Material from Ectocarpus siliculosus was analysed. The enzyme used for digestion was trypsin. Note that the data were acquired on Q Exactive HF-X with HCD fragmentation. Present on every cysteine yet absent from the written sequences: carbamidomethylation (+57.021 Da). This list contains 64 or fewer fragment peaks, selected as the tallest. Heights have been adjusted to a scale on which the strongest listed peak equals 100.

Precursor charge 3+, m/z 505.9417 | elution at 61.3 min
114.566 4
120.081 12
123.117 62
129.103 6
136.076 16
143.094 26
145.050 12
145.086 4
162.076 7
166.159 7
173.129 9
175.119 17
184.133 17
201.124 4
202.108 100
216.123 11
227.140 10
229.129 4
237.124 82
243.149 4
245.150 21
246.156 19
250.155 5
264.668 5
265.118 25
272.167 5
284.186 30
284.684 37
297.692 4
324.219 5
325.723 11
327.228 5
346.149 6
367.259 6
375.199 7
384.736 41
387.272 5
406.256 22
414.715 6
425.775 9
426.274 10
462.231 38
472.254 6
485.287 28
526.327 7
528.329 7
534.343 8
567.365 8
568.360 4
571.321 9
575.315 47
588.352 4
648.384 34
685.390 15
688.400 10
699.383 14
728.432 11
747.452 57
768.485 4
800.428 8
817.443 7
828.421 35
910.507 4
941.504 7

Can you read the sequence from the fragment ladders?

At charge 3+, a precursor m/z of 505.9417 gives a neutral mass of 1514.803 Da.

The y series goes from the C-terminus, and its starting value is water plus a proton (19.018):
y1 175.119: +156.101 = R
y2 246.156: +71.037 = A
y3 375.199: +129.043 = E
y4 462.231: +87.032 = S
y5 575.315: +113.084 = L/I
y6 688.400: +113.085 = L/I
y7 817.443: +129.043 = E
Difference between MH+ and the last y ion: 698.37 = unidentified residues

We read the b series from the N-terminus, starting from a proton (1.007):
b2 201.124: +200.117 = a gap that may be L/I + S, or T + V (this step gives no order)
b4 472.254: +271.130 = a gap that may be D + R (this step gives no order)
b5 571.321: +99.067 = V
b6 699.383: +128.062 = Q
b7 828.421: +129.038 = E
b8 941.504: +113.083 = L/I

Sequence with mass gaps: [200.117][271.130]VQELLSEAR. Read L as L or I.

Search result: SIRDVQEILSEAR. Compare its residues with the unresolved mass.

SI accounts for the 200.117 gap (calc. 200.116).
RD accounts for the 271.130 gap (calc. 271.128).
Total: 1514.805 Da calculated, 1514.803 Da from the precursor.

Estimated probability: 0.99
Assignments: 173.129 a2, 175.119 y1, 201.124 b2, 229.129 y2-NH3, 246.156 y2, 375.199 y3, 414.715 b7++, 462.231 y4, 472.254 b4, 571.321 b5, 575.315 y5, 688.400 y6, 699.383 b6, 800.428 a7, 817.443 y7, 828.421 b7, 941.504 b8